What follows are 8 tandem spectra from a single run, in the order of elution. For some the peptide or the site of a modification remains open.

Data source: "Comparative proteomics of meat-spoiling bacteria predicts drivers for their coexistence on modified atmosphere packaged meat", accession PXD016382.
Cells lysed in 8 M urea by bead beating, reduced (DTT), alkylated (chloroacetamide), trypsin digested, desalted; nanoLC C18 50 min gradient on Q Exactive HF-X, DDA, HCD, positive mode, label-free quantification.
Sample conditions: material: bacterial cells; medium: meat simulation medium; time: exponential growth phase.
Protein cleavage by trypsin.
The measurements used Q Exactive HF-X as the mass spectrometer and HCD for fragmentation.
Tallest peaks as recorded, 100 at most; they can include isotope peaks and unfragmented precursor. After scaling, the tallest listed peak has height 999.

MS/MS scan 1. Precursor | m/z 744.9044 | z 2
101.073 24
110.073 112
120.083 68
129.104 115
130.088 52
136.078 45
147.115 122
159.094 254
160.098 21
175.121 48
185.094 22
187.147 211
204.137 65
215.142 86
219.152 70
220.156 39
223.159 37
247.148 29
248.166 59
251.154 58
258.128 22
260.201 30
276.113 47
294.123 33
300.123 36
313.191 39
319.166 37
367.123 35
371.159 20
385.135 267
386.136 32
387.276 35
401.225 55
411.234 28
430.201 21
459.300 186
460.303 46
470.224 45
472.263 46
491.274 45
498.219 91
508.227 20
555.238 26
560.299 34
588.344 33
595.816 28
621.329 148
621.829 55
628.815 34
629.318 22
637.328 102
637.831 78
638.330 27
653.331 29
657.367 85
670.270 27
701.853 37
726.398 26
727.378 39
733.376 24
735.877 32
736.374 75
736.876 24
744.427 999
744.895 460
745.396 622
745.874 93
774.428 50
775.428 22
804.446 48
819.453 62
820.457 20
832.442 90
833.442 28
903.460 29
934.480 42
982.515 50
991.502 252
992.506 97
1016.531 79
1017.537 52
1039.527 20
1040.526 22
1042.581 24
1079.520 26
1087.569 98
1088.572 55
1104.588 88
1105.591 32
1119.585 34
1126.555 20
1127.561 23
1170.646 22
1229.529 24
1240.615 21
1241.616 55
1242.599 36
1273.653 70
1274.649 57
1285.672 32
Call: TRVDFNVPLQDGK (fairly confident, 95%)
Mods: none; Theoretical neutral mass: 1487.7732 Da; Mass error: +14.1 ppm; Cleavage: one end was not made by the enzyme
Marked peaks: [(147.115, "y1"), (129.104, "y1-18"), (832.442, "b7"), (657.367, "y6"), (120.083, "imm(F)"), (204.137, "y2"), (130.088, "y1-17"), (804.446, "a7"), (472.263, "b4"), (319.166, "y3"), (1285.672, "b11"), (833.442, "b7 13C"), (733.376, "b6"), (1042.581, "b9"), (101.073, "imm(Q)"), (1170.646, "b10"), (430.201, "y4-17")]
Probable co-eluting peptide: TLWANQWEPSKK, 2+, precursor 744.39. Ions: b2 215.142, b3 401.225, y4 459.300, y5 588.344, y6 774.428, y8 1016.531, y9 1087.569, b9 1126.555, y10 1273.653

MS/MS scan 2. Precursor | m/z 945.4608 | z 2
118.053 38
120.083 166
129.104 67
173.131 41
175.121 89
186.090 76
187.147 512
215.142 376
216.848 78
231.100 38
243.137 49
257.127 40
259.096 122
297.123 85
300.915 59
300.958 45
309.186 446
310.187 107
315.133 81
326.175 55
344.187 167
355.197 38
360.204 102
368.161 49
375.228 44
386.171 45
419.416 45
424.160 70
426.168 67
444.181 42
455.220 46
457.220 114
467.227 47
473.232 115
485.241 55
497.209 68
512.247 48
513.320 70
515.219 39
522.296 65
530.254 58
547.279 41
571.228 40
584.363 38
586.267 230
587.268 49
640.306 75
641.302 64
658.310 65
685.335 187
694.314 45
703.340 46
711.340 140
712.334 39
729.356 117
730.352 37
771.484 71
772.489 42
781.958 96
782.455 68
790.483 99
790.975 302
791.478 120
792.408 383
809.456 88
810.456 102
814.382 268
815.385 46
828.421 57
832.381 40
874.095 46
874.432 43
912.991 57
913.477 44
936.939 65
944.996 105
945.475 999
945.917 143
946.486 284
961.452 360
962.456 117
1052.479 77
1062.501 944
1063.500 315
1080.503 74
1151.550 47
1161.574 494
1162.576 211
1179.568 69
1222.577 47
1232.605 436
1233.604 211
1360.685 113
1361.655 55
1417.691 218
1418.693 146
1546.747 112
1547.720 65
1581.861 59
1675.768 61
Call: unknown

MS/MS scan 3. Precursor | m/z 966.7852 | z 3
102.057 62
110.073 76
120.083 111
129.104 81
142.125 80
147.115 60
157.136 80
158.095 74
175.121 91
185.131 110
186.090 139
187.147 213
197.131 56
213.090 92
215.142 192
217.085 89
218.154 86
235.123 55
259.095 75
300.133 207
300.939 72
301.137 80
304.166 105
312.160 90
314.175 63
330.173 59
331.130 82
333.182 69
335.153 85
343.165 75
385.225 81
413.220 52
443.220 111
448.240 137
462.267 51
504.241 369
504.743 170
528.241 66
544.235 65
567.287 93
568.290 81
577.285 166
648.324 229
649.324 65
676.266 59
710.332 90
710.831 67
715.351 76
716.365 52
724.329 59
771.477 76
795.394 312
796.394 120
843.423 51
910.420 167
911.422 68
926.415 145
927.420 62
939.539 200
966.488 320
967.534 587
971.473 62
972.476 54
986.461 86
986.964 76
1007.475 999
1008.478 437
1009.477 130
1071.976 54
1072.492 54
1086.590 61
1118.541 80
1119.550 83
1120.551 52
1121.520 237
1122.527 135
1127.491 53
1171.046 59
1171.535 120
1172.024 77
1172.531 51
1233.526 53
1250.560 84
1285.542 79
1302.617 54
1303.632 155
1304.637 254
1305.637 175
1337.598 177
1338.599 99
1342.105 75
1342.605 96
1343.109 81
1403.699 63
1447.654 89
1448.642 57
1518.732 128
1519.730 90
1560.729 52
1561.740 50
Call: LTDC[+57.0215]DAIHPGYGFLSENPDFAEIC[+57.0215]R via the M+1 peak (confident, 99%)
Mods: carbamidomethylation on C4 and carbamidomethylation on C24; Theoretical neutral mass: 2896.2796 Da
Marked peaks: [(1007.475, "y8"), (1008.478, "y8 13C"), (504.241, "y8^2"), (795.394, "y6"), (1121.520, "y9"), (648.324, "y5"), (187.147, "a2"), (215.142, "b2"), (1337.598, "y11"), (504.743, "y8^2 13C"), (910.420, "y7"), (577.285, "y4"), (926.415, "b8"), (448.240, "y3"), (1122.527, "y9 13C"), (1009.477, "y8 13C2"), (796.394, "y6 13C"), (120.083, "imm(F)"), (185.131, "int. AI"), (1338.599, "y11 13C"), (1342.605, "y23^2 13C"), (213.090, "int. PD"), (175.121, "y1"), (312.160, "b3-18"), (1447.654, "b13"), (217.085, "int. TD"), (986.461, "y17^2"), (335.153, "y2"), (1250.560, "y10"), (331.130, "int. SEN"), (1343.109, "y23^2 13C2"), (157.136, "int. AI-28"), (110.073, "imm(H)"), (986.964, "y17^2 13C"), (1342.105, "y23^2"), (158.095, "y1-17"), (911.422, "y7 13C"), (649.324, "y5 13C"), (314.175, "int. AEI"), (927.420, "b8 13C"), (102.057, "imm(E)"), (676.266, "b6"), (330.173, "b3"), (724.329, "b13^2"), (197.131, "b2-18"), (235.123, "int. HP"), (1233.526, "y10-17"), (1560.729, "b14"), (1561.740, "b14 13C")]

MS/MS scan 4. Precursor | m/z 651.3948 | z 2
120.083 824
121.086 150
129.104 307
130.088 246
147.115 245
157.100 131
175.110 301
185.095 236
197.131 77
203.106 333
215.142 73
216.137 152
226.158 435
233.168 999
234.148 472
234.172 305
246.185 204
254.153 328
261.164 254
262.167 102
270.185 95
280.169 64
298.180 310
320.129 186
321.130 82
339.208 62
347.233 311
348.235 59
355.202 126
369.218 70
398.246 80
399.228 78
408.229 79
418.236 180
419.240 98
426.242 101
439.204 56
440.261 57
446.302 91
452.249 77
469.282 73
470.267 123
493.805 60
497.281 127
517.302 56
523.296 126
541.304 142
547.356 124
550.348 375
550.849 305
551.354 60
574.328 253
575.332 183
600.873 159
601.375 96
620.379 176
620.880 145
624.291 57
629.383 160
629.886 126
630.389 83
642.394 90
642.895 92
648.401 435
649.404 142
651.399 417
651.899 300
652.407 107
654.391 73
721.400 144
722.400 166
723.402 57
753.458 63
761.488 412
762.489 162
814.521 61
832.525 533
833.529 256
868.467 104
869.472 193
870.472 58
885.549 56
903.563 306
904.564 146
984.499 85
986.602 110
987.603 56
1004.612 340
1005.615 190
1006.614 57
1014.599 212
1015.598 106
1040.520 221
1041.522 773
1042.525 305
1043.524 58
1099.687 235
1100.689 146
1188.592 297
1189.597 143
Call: TTLT[-18.0106]AAITTVLSK (doubtful, 30%) / TT[-18.0106]LTAAITTVLSK (doubtful, 5%)
Marked peaks (best match): [(832.525, "y8"), (234.148, "y2"), (648.401, "y6"), (651.399, "precursor^2"), (761.488, "y7"), (550.348, "y11^2"), (203.106, "b2"), (347.233, "y3"), (298.180, "b3-18"), (129.104, "y1-18"), (903.563, "y9"), (550.849, "y11^2 13C"), (175.110, "a2"), (651.899, "precursor^2 13C"), (833.529, "y8 13C"), (130.088, "y1-17"), (147.115, "y1"), (185.095, "b2-18"), (1099.687, "y11"), (762.489, "y7 13C"), (600.873, "y12^2"), (216.137, "y2-18"), (1100.689, "y11 13C"), (904.564, "y9 13C"), (541.304, "b6"), (649.404, "y6 13C"), (523.296, "b6-18"), (547.356, "y5"), (470.267, "b5"), (986.602, "y10"), (601.375, "y12^2 13C"), (642.895, "precursor-18^2 13C"), (446.302, "y4"), (642.394, "precursor-18^2"), (399.228, "b4"), (197.131, "int. LT[-18.0106]"), (215.142, "int. TL"), (654.391, "b7"), (369.218, "int. TLT[-18.0106]A"), (339.208, "int. LT[-18.0106]AA"), (814.521, "y8-18"), (493.805, "y10^2"), (551.354, "y11^2 13C2"), (348.235, "y3 13C"), (885.549, "y9-18"), (987.603, "y10 13C")]

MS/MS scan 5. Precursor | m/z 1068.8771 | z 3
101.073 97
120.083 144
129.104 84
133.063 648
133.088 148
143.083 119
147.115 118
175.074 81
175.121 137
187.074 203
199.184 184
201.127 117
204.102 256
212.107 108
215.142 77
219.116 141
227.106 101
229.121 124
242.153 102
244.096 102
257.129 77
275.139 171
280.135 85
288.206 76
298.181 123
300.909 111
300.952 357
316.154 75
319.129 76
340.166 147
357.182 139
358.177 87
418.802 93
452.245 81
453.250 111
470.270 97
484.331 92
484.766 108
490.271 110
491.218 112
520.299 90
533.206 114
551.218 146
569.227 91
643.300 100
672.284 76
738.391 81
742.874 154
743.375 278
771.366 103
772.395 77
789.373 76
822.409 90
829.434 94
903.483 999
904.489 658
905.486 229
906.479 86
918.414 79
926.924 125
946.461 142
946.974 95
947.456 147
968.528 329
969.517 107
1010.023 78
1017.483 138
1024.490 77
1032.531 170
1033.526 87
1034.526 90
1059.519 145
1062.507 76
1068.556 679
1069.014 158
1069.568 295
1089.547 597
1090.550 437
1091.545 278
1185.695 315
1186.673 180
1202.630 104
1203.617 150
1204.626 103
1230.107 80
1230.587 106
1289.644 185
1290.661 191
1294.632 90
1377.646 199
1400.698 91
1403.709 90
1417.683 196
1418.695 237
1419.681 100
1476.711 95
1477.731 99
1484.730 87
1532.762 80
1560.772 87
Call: DLSTGSEVEVGEAVGIVAAQ[+0.9840]SIGEPGTQLTMR via the M+2 peak (fairly confident, 85%)
Mods: deamidation on Q20; Theoretical neutral mass: 3201.5711 Da
Marked peaks: [(903.483, "y8"), (904.489, "y8 13C"), (1089.547, "y10"), (1090.550, "y10 13C"), (1091.545, "y10 13C2"), (1418.695, "y13"), (905.486, "y8 13C2"), (1032.531, "y9"), (357.182, "int. VGEA"), (1017.483, "b10"), (175.121, "y1"), (229.121, "b2"), (201.127, "a2"), (1202.630, "y11"), (771.366, "b8-18"), (242.153, "int. VAA"), (101.073, "imm(Q)"), (1400.698, "y13-18"), (520.299, "y4"), (1034.526, "y9 13C2"), (1560.772, "y15"), (1033.526, "y9 13C"), (452.245, "y8^2"), (918.414, "b9"), (772.395, "y15-17^2"), (789.373, "b8"), (672.284, "b7-18"), (316.154, "b3")]

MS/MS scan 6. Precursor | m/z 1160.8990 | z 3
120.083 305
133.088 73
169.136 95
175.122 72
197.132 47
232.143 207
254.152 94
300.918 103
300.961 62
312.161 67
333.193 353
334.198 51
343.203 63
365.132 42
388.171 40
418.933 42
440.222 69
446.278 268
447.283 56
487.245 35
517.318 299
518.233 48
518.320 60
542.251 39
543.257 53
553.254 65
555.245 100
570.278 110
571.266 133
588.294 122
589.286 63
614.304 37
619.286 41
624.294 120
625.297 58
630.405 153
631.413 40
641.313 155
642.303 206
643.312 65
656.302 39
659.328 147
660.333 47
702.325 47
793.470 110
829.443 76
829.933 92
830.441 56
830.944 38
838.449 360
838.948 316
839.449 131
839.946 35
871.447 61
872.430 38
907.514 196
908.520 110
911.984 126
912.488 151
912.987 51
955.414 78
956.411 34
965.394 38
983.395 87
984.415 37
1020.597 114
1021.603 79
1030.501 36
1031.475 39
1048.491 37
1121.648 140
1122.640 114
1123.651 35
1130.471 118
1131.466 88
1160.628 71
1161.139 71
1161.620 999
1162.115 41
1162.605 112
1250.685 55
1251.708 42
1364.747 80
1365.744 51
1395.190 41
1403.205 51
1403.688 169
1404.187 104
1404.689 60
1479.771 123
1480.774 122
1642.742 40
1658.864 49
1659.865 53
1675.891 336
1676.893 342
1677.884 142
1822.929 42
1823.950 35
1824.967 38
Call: ATVANMAP[+15.9949]EYGATC[+57.0215]GFFPVDNETLNYLALTGR via the M+1 peak (confident, 98%)
Mods: oxidation on P8 and carbamidomethylation on C14; Theoretical neutral mass: 3478.6173 Da
Marked peaks: [(838.449, "y15^2"), (333.193, "y3"), (1676.893, "y15 13C"), (1675.891, "y15"), (838.948, "y15^2 13C"), (120.083, "imm(F)"), (517.318, "y5"), (446.278, "y4"), (232.143, "y2"), (642.303, "b7-17"), (907.514, "y8"), (641.313, "b7-18"), (630.405, "y6"), (912.488, "y16^2 13C"), (659.328, "b7"), (1677.884, "y15 13C2"), (1121.648, "y10"), (571.266, "b6-17"), (839.449, "y15^2 13C2"), (911.984, "y16^2"), (1479.771, "y13"), (1480.774, "y13 13C"), (588.294, "b6"), (1020.597, "y9"), (570.278, "b6-18"), (908.520, "y8 13C"), (793.470, "y7"), (169.136, "int. PV-28"), (254.152, "b3-18"), (829.933, "y15-17^2"), (1364.747, "y12"), (1021.603, "y9 13C"), (829.443, "y15-18^2"), (175.122, "y1"), (440.222, "b5-17"), (312.161, "int. PVD"), (643.312, "b7-17 13C"), (343.203, "b4"), (518.320, "y5 13C"), (830.441, "y15-17^2 13C"), (447.283, "y4 13C"), (1250.685, "y11"), (1659.865, "y15-17 13C"), (912.987, "y16^2 13C2"), (334.198, "y3 13C"), (1365.744, "y12 13C"), (1658.864, "y15-17"), (197.132, "int. PV"), (660.333, "b7 13C"), (365.132, "int. C[+57.0215]GF"), (631.413, "y6 13C"), (388.171, "int. ANMA"), (656.302, "int. PVDNET"), (830.944, "y15-17^2 13C2"), (839.946, "y15^2 13C3")]

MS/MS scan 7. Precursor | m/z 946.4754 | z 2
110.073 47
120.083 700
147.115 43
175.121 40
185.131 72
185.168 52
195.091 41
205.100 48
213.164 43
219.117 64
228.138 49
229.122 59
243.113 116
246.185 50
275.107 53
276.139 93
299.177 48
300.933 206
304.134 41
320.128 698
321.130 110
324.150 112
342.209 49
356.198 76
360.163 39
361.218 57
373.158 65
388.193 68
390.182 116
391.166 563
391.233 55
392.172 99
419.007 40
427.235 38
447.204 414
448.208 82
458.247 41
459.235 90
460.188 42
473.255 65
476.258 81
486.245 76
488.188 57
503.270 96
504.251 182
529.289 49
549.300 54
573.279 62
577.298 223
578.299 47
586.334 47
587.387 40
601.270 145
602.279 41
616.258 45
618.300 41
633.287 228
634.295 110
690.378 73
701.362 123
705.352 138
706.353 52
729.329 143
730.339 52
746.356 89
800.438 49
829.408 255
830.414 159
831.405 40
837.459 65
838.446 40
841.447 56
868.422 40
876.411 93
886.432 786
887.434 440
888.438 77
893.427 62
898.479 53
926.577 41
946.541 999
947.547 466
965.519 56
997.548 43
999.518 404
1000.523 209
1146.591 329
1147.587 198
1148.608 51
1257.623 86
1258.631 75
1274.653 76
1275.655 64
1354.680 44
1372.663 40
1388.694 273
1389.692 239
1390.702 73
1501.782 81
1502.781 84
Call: DGFALNQFIGPVWHGAY (confident, 98%)
Mods: none; Theoretical neutral mass: 1890.9053 Da; Mass error: +16.3 ppm; Cleavage: one end was not made by the enzyme
Marked peaks: [(886.432, "y8"), (120.083, "imm(F)"), (320.128, "b3"), (391.166, "b4"), (887.434, "y8 13C"), (447.204, "y4"), (999.518, "y9"), (1146.591, "y10"), (1388.694, "y12"), (829.408, "y7"), (1389.692, "y12 13C"), (633.287, "y5"), (577.298, "int. PVWHG"), (1000.523, "y9 13C"), (1147.587, "y10 13C"), (504.251, "b5"), (830.414, "y7 13C"), (601.270, "b6-17"), (729.329, "b7-17"), (243.113, "int. NQ"), (390.182, "int. NQF"), (324.150, "int. WH"), (321.130, "b3 13C"), (634.295, "y5 13C"), (392.172, "b4 13C"), (503.270, "int. LNQF"), (276.139, "int. QF"), (746.356, "b7"), (1257.623, "y11-17"), (1502.781, "y13 13C"), (448.208, "y4 13C"), (1501.782, "y13"), (476.258, "a5"), (888.438, "y8 13C2"), (356.198, "int. LNQ"), (486.245, "b5-18"), (1274.653, "y11"), (1258.631, "y11-17 13C"), (1390.702, "y12 13C2"), (185.131, "int. AL"), (373.158, "b4-18"), (219.117, "int. FA"), (1275.655, "y11 13C"), (893.427, "b8"), (730.339, "b7-17 13C"), (228.138, "int. LN"), (205.100, "int. GF"), (299.177, "int. ALN"), (110.073, "imm(H)"), (578.299, "int. PVWHG 13C"), (602.279, "b6-17 13C"), (195.091, "int. HG"), (618.300, "b6"), (427.235, "int. ALNQ")]

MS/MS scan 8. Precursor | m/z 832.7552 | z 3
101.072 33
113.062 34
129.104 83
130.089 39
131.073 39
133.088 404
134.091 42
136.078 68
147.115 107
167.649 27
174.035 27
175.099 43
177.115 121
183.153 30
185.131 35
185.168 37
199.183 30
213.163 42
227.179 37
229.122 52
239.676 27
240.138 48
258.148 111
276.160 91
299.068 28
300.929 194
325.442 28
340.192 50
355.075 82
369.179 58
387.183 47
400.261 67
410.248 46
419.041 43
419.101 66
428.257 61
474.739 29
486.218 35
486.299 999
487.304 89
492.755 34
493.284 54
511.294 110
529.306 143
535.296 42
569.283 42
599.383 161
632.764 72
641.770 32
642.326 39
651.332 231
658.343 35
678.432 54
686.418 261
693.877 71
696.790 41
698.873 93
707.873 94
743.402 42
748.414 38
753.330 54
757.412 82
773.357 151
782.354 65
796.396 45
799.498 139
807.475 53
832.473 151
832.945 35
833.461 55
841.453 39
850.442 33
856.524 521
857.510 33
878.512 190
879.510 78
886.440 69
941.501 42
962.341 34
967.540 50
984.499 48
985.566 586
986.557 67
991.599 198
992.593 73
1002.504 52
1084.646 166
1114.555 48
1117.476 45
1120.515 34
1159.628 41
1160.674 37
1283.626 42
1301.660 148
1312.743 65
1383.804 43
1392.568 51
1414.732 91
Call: MVHN[+0.9840]GIEYGDM[+15.9949]QLIAEAYALLK (leaning, 80%)
Marked peaks: [(991.599, "y9"), (878.512, "y8"), (147.115, "y1"), (129.104, "y1-18"), (879.510, "y8 13C"), (992.593, "y9 13C"), (632.764, "b11^2"), (136.078, "imm(Y)"), (782.354, "b7"), (753.330, "b13^2"), (678.432, "y6"), (807.475, "y7"), (1392.568, "b12"), (1117.476, "b10"), (696.790, "b12^2"), (130.089, "y1-17"), (101.072, "imm(Q)")]